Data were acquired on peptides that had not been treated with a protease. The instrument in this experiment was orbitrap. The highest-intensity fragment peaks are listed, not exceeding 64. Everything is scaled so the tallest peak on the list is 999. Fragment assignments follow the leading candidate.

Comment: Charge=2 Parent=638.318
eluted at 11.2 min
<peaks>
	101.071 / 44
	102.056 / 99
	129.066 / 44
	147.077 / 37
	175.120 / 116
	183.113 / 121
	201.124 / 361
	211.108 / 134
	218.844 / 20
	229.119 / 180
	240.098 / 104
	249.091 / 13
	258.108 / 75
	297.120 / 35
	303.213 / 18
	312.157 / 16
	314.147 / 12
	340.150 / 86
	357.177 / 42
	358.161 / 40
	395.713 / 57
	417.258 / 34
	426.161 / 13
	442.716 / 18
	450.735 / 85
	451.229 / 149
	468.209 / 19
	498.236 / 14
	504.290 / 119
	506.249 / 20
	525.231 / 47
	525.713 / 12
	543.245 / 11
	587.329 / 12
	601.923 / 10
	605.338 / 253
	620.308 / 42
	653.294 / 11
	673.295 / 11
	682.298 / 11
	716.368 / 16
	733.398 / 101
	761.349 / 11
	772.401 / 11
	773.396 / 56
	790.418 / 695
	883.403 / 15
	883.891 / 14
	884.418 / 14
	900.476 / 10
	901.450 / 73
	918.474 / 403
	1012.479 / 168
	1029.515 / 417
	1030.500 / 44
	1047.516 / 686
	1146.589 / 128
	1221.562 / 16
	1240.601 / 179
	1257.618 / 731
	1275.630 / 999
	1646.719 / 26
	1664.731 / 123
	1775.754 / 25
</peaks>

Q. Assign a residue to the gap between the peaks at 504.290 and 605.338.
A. The gap equals 101.048 and corresponds to threonine (T), which has a residue mass of 101.048.

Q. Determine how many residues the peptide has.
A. It contains 11 residues.

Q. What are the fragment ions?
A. y1 +R = 175.12; y2 +K = 303.21; y3 +N = 417.26; y4 +S = 504.29; y5 +T = 605.34; y6 +Q = 733.40; y7 +G = 790.42; y7^2 = 395.71; y8 +Q = 918.47; y9 +E = 1047.52; y10 +V = 1146.59; b2 +EV = 229.12; b3 +E = 358.16; b5 +QG = 543.25; y5-H2O = 587.33; y6-NH3 = 716.37; y7-H2O = 772.40; y7-NH3 = 773.40; y8-NH3 = 901.45; y8-H2O^2 = 450.74; y8-NH3^2 = 451.23; y9-H2O = 1029.52; y9-NH3 = 1030.50; b2-H2O = 211.11; b3-H2O = 340.15; b4-H2O = 468.21; b5-H2O = 525.23; b6-H2O = 653.29; a1 = 102.06; a2 = 201.12; precursor = 1275.63; int EQ-H2O = 240.10; int EQ = 258.11; int QGQ = 314.15; int VEQ = 357.18; Q immonium = 101.07

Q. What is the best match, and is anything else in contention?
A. EVEQGQTSNKR 0.99

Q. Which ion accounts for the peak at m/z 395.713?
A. The identity of the m/z 395.713 peak is y7^2: the last 7 residues (GQTSNKR), charge 2+.

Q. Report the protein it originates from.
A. Transcription factor E2F6 (E2F6, O75461), residues 237 to 247.

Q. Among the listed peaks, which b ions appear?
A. b2, b3 and b5.

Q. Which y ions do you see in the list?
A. y1, y2, y3, y4, y5, y6, y7, y8, y9 and y10.